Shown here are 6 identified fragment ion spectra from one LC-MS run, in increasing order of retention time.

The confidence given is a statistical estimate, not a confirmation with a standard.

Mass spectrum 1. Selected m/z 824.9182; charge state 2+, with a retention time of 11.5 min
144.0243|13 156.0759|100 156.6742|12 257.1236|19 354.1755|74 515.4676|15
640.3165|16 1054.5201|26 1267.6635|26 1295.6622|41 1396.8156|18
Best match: KETARPQQDLQPTH
Chance of being right: 0.90
Modified residues: none
Peak identities:
mz,ion
156.0759,y1
257.1236,y2
354.1755,y3
1054.5201,b9
1295.6622,b11
1267.6635,a11

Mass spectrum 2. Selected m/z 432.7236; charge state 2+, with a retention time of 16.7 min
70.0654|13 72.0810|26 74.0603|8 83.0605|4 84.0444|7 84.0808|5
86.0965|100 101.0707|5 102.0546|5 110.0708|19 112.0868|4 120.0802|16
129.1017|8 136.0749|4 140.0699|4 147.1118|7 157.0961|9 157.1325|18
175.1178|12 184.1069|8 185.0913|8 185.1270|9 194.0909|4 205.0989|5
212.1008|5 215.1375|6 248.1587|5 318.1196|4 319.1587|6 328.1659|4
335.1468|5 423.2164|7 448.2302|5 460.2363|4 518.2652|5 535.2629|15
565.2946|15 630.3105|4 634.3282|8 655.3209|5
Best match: LADPSYAK
Chance of being right: 0.90
Modified residues: none
Peak identities:
mz,ion
147.1118,y1
565.2946,y5
185.1270,b2
129.1017,y1-H2O
157.1325,a2
157.0961,internal PS-CO
185.0913,internal PS
70.0654,imm(P)
84.0808,imm(K-NH3)
86.0965,imm(L/I)
136.0749,imm(Y)

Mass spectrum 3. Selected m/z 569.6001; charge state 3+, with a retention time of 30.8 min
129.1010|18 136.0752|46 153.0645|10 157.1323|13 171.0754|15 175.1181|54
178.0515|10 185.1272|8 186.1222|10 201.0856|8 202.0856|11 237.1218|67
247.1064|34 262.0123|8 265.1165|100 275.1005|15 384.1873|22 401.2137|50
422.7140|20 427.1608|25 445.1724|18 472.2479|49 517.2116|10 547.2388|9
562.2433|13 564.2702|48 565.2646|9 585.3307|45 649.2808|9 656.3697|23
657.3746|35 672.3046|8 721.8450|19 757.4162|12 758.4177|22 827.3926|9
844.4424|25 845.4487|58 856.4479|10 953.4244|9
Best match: TYVTDGPEPVSDRDR
Chance of being right: 0.90
Modified residues: none
Peak identities:
mz,ion
175.1181,y1
422.7140,y7++
564.2702,y10++
672.3046,y12++
721.8450,y13++
265.1165,b2
827.3926,y7-NH3
247.1064,b2-H2O
562.2433,b5-H2O
237.1218,a2
136.0752,imm(Y)
Probable second peptide in the scan: EYSTALAPER (2+, m/z 568.78): y3 401.2137, y4 472.2479, y5 585.3307, y6 656.3697, y7 757.4162, y8 844.4424

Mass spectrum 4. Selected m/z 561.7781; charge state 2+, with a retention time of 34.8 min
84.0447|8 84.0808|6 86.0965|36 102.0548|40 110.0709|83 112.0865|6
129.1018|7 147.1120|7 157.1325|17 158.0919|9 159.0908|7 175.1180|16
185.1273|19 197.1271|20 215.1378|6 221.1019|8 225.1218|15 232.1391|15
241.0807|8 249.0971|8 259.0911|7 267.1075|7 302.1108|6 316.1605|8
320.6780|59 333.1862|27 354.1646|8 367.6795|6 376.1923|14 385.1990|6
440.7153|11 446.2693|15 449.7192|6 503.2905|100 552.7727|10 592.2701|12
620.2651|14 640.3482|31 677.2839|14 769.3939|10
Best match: [Gln->pyro-Glu]-QLEEHGITGR
Chance of being right: 0.99
Modified residues: cyclisation to pyroglutamate on the N-terminus
Peak identities:
mz,ion
175.1180,y1
232.1391,y2
333.1862,y3
446.2693,y4
503.2905,y5
640.3482,y6
320.6780,y6++
769.3939,y7
385.1990,y7++
449.7192,y8++
225.1218,b2
354.1646,b3
620.2651,b5
677.2839,b6
158.0919,y1-NH3
316.1605,y3-NH3
376.1923,y7-H2O++
440.7153,y8-H2O++
84.0447,a1
197.1271,a2
592.2701,a5
552.7727,precursor-H2O++
215.1378,internal IT
241.0807,internal EE-H2O
249.0971,internal EH-H2O
259.0911,internal EE
267.1075,internal EH
86.0965,imm(L/I)
102.0548,imm(E)
110.0709,imm(H)
112.0865,imm(R-NH3)

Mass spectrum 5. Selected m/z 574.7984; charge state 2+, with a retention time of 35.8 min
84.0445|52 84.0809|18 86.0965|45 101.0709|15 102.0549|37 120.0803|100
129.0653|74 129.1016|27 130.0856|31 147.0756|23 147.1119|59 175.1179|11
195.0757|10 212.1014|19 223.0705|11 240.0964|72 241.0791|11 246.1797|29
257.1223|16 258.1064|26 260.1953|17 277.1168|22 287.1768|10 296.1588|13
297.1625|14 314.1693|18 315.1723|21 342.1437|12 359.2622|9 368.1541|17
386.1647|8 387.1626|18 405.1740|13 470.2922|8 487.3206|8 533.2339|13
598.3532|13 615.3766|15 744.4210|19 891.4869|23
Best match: EQFEQQIVK
Chance of being right: 0.99
Modified residues: none
Peak identities:
mz,ion
147.1119,y1
246.1797,y2
359.2622,y3
487.3206,y4
615.3766,y5
744.4210,y6
891.4869,y7
258.1064,b2
405.1740,b3
129.1016,y1-H2O
130.0856,y1-NH3
470.2922,y4-NH3
598.3532,y5-NH3
240.0964,b2-H2O
241.0791,b2-NH3
387.1626,b3-H2O
102.0549,a1
257.1223,internal QQ
277.1168,internal FE
368.1541,internal EQQ-H2O
386.1647,internal EQQ
533.2339,internal QFEQ
84.0445,imm(E-H2O)
84.0809,imm(K-NH3)
86.0965,imm(L/I)
101.0709,imm(Q)
120.0803,imm(F)

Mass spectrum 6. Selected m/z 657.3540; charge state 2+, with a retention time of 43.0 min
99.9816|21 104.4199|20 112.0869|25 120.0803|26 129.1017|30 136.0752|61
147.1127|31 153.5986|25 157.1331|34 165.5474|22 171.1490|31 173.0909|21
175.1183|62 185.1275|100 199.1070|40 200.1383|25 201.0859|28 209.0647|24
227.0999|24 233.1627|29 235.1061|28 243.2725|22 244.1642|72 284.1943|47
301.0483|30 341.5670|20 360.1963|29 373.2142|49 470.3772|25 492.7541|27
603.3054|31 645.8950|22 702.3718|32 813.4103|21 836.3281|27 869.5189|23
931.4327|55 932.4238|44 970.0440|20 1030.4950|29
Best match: LAVVNDVTEPTR
Chance of being right: 0.99
Modified residues: none
Peak identities:
mz,ion
175.1183,y1
373.2142,y3
603.3054,y5
702.3718,y6
931.4327,y8
1030.4950,y9
185.1275,b2
284.1943,b3
157.1331,a2
112.0869,imm(R-NH3)

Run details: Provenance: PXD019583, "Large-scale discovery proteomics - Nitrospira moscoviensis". Species of origin: Nitrospira moscoviensis. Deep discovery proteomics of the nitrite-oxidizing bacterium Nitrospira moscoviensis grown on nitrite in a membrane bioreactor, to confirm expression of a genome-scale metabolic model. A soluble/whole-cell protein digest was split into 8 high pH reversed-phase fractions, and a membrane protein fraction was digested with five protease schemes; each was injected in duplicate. Sample details: run type: fraction series; strain: M-1; genome: NZ_CP011801.1; material: cells; medium: NOB mineral salts medium with nitrite; setting: membrane bioreactor, steady state; extract: soluble protein fraction, high pH reversed-phase fractionated; fraction: high pH fraction 2. The digest was prepared with trypsin. The mass spectrometer used for acquisition was Q Exactive.